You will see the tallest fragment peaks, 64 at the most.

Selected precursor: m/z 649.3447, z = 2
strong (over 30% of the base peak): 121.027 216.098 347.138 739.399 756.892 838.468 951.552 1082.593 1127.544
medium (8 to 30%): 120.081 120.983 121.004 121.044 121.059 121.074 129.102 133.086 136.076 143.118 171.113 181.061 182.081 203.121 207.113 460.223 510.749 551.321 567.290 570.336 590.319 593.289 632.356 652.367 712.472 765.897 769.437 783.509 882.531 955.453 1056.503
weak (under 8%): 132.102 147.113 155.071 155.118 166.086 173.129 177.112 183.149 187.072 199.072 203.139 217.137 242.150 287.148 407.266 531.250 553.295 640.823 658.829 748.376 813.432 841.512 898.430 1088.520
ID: SQMLVSTSGFLK (prob. 99%)
Mods: none | Molecular formula: C57H96N14O18S | Intensity explained: 47% | Source protein: Transcription initiation factor TFIID subunit 2 (TAF2, Q6P1X5) | Residues: 494-505 | Protein's organism: Homo sapiens | Precursor neutral mass: 1296.675 Da | Order not fixed by the main ion series: S1-Q2, S8-G9, F10-L11
Ions assigned: y1+ 147.113; y3+ 407.266; y5+ 551.321; y6+ 652.367; y7+ 739.399; y8+ 838.468; y9+ 951.552; y10+ 1082.593; b2+ 216.098; b3+ 347.138; b4+ 460.223; y1-H2O+ 129.102; b2-NH3+ 199.072; imm(F) 120.081

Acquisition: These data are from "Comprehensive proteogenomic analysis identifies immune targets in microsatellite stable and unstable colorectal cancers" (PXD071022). Biological source: Homo sapiens. Conditions of this sample: material: primary tumor tissue (colon); clinical group: colorectal adenocarcinoma; extract: HLA class I peptides (W6/32 immunoprecipitation). These peptides were analyzed without prior protease digestion. Measured on Orbitrap Ascend.